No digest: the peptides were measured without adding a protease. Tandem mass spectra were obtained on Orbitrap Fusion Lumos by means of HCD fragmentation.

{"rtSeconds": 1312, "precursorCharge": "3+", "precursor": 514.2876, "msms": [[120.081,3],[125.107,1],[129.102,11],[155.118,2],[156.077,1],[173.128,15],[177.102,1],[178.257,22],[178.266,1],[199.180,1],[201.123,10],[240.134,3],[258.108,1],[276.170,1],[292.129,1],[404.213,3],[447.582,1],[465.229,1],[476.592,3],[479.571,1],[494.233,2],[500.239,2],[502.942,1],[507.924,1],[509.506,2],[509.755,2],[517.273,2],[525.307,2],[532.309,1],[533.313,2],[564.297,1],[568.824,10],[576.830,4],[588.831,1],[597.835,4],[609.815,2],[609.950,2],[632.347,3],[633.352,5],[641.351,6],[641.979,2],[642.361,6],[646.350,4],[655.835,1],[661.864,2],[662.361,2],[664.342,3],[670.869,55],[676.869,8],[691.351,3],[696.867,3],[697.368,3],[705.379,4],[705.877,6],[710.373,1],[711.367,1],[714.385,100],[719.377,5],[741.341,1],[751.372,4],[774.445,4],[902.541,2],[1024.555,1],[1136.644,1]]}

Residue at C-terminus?
G, that is, glycine.

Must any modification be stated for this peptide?
Modifications to report: none.

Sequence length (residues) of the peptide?
It contains 14 residues.

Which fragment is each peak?
y4 = 404.213, y5 = 532.309, y6 = 646.350, y7 = 774.445, y8 = 902.541, y9^2 = 525.307, y10 = 1136.644, y10^2 = 568.824, y11^2 = 642.361, y12^2 = 670.869, y12^3 = 447.582, y13^2 = 714.385, y13^3 = 476.592, b2 = 201.123, y3-H2O = 258.108, y11-H2O^2 = 633.352, y12-H2O^2 = 661.864, y12-NH3^2 = 662.361, y13-H2O^2 = 705.379, y13-NH3^2 = 705.877, b3-H2O = 240.134, a2 = 173.128, int. FK = 276.170, int. SGF = 292.129, F immonium = 120.081

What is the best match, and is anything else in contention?
1. LSGFSFKKNKKEAG	0.99